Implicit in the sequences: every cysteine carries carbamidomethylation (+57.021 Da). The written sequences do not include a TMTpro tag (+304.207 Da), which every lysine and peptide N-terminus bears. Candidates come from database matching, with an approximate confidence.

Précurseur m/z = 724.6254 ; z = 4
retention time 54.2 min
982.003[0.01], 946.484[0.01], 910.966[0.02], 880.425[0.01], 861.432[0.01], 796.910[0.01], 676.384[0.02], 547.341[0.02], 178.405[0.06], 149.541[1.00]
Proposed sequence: EIEQEAAVELSQLRDPQHDLDR
Certainty: very likely, 90%
Modified residues: only the fixed ones
Precursor mass error: +1.0 ppm
Share of listed intensity explained: 10%
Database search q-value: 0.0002
Protein match: Cytochrome b-c1 complex subunit Rieske, mitochondrial (UQCRFS1, P47985)
Residues: 183-204
Species: Homo sapiens
Neutral mass: 2894.472 Da
Residues the ladder does not order: E1-I2, Q4-E5, L10-D15, P16-R22
Ion assignments: [(547.34, "b2"), (676.38, "b3"), (796.91, "y13++"), (861.43, "y14++"), (880.43, "y7"), (910.97, "y15++"), (946.48, "y16++"), (982.00, "y17++")]

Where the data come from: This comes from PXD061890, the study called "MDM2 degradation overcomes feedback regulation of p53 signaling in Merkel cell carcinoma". Biological source: Homo sapiens. Enzymatic digestion was performed using trypsin. The measurements used Orbitrap Fusion Lumos as the mass spectrometer and HCD for fragmentation.